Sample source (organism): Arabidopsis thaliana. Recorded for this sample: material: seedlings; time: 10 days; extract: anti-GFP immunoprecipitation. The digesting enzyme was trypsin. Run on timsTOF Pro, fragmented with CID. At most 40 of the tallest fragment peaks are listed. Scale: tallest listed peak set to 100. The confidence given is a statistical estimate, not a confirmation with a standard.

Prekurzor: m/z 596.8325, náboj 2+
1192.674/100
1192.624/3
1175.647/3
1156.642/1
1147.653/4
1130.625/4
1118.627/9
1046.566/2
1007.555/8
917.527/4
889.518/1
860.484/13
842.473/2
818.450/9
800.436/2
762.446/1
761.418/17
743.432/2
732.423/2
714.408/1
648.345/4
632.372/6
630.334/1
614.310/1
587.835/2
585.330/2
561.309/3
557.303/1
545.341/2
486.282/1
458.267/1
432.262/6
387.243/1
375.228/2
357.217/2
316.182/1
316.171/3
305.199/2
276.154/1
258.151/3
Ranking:
#1 [+57.0215]-KFVESLGVEK	possible
#2 K[+57.0215]FVESLGVEK	unlikely
Too few site-determining ions to place the modification firmly.
Assigned peaks (best match):
- 276.15: y2
- 375.23: y3
- 545.34: y5
- 632.37: y6
- 860.48: y8
- 1007.56: y9
- 432.26: b3
- 561.31: b4
- 648.35: b5
- 761.42: b6
- 818.45: b7
- 917.53: b8
- 1046.57: b9
- 258.15: y2-H2O
- 357.22: y3-H2O
- 842.47: y8-H2O
- 316.17: b2-NH3
- 630.33: b5-H2O
- 800.44: b7-H2O
- 305.20: a2
- 587.84: precursor-H2O 2+
- 1192.67: precursor